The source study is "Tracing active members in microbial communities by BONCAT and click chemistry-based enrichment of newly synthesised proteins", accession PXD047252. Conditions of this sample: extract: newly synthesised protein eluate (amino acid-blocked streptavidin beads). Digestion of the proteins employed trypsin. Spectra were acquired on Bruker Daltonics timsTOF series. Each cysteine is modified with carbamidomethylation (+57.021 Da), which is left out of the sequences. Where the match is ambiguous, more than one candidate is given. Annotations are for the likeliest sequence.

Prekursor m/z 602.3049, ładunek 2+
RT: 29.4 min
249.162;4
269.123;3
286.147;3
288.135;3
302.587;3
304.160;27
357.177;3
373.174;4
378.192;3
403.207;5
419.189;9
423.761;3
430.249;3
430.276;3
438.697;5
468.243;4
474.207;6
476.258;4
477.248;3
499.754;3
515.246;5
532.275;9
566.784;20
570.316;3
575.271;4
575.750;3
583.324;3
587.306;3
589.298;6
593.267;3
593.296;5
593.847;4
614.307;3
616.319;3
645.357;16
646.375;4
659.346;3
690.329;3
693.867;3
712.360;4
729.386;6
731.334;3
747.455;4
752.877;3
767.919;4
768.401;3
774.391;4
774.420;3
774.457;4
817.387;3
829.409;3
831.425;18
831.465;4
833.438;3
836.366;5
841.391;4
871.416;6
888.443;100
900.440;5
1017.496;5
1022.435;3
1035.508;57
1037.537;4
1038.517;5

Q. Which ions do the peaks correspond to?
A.
y2-H2O: 286.147
y2: 304.160
internal GGEI: 357.177
y3: 419.189
y4-NH3: 515.246
y4: 532.275
y10++: 566.784
precursor-H2O++: 593.296
y5: 645.357
y6: 774.391
y7: 831.425
y8-NH3: 871.416
y8: 888.443
b9: 900.440
y9-H2O: 1017.496
y9: 1035.508

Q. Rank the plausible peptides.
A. APFGGEIIDER, probability 0.99

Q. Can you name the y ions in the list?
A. y2, y3, y4, y5, y6, y7, y8, y9 and y10.

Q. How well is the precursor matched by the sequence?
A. Theory gives m/z 602.3039; the error is then +1.7 ppm.